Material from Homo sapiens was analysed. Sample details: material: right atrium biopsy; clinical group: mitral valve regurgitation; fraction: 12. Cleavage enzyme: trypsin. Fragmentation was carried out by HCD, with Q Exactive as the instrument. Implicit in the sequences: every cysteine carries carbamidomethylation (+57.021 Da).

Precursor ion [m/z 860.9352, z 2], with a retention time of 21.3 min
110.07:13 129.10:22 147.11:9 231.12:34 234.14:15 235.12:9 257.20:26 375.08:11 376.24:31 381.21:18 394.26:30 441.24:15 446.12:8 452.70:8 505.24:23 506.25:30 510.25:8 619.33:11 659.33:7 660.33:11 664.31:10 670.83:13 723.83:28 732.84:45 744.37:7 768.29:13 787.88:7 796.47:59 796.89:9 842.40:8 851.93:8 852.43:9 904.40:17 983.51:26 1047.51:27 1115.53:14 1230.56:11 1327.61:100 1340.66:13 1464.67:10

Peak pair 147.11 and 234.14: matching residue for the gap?
Observed difference: 87.03. Matching residue: serine (S). Residue mass: 87.03.

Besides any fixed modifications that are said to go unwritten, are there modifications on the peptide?
Negative.

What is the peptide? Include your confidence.
KKHPDSSVNFAEFSK
Estimated confidence: secure, 98%
Next best: n/a

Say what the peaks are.
110.07 is imm. H, 129.10 is y1-H2O, 147.11 is y1, 234.14 is y2, 235.12 is internal HP, 257.20 is b2, 376.24 is b3-H2O, 381.21 is y3, 394.26 is b3, 506.25 is y9-NH3++, 510.25 is y4, 664.31 is y12++, 670.83 is b12++, 723.83 is y13-H2O++, 732.84 is y13++, 744.37 is b13++, 787.88 is b14++, 796.89 is y14++, 842.40 is y7, 851.93 is parent-H2O++, 852.43 is parent-NH3++, 1115.53 is y10, 1230.56 is y11, 1327.61 is y12, 1340.66 is b12, 1464.67 is y13

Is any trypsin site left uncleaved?
2; cleavage was missed after K1 and K2.